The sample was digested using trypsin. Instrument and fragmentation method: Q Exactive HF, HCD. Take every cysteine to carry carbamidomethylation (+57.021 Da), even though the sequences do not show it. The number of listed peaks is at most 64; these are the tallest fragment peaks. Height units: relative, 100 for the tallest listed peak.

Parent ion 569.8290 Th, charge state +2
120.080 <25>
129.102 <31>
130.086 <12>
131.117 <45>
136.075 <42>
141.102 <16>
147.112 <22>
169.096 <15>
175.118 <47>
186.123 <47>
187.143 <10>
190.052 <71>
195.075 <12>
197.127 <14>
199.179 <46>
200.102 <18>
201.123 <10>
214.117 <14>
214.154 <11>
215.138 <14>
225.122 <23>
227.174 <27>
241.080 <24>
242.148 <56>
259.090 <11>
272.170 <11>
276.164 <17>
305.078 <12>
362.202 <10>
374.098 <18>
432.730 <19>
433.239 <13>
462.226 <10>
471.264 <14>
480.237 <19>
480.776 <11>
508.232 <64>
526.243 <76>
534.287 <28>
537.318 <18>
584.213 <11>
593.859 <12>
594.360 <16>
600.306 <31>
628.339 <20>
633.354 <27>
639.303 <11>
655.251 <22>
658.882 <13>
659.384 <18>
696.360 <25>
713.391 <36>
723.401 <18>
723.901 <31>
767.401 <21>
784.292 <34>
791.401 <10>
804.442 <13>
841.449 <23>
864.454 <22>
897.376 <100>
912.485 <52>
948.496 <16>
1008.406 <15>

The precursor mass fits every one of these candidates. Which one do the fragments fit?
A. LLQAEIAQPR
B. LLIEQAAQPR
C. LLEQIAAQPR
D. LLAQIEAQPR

Candidate D: LLAQIEAQPR.

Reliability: 99%
Identified fragments: 175.118: y(1), 199.179: a(2), 227.174: b(2), 272.170: y(2), 471.264: y(4), 600.306: y(5), 696.360: y(6)-NH3, 713.391: y(6), 841.449: y(7), 912.485: y(8)